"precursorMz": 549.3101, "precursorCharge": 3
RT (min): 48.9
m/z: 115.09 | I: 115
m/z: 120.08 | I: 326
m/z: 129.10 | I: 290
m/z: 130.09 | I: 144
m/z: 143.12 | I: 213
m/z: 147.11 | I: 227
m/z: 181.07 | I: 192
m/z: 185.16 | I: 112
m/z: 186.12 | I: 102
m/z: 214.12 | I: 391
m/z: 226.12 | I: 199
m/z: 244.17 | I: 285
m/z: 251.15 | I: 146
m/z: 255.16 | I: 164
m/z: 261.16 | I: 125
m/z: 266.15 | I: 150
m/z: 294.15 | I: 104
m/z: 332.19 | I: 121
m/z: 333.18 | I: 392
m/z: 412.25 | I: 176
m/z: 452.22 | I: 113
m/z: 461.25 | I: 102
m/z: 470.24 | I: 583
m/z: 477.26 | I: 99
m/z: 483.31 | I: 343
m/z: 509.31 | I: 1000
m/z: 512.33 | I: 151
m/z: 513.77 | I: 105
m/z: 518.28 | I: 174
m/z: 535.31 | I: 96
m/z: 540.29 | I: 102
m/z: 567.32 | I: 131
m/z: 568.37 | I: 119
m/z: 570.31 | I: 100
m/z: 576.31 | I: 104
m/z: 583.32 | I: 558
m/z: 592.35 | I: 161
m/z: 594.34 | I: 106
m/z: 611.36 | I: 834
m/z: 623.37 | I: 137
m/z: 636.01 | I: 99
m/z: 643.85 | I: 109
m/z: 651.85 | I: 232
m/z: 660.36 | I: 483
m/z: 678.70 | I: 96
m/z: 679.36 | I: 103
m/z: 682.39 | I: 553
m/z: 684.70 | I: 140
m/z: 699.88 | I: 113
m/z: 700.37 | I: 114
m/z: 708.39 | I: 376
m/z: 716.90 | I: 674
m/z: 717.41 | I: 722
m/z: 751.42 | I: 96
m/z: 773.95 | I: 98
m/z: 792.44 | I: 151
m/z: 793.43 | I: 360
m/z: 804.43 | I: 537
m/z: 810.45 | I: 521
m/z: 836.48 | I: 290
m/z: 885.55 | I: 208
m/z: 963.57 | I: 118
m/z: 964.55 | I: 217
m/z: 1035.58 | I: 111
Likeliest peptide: [Carbamyl]-GLLRQPQQVIHGEK - 99%
Modified residues: carbamylation on the N-terminus
Monoisotopic mass: 1644.9060 Da
Precursor error: +1.5 ppm
Share of listed intensity explained: 59%
Cleavages seen: 10 of 13
Taxon: Homo sapiens
Precursor neutral mass: 1644.908 Da
Explained peaks: y1-H2O+ at 129.10; y1-NH3+ at 130.09; y1+ at 147.11; a2+ at 186.12; b2+ at 214.12; int(QP) at 226.12; int(IH) at 251.15; y3+ at 333.18; y4-H2O+ at 452.22; y4+ at 470.24; b4+ at 483.31; y9++ at 518.28; y5+ at 583.32; b5-NH3+ at 594.34; b5+ at 611.36; y11-NH3++ at 651.85; y11++ at 660.36; y6+ at 682.39; y12-NH3++ at 708.39; y12++ at 716.90; y12++ iso1 at 717.41; y7-H2O+ at 792.44; y7-NH3+ at 793.43; y7+ at 810.45; b7+ at 836.48; b8+ at 964.55

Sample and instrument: In terms of species, the sample is from Homo sapiens. The proteins underwent trypsin digestion. Fragmentation: HCD.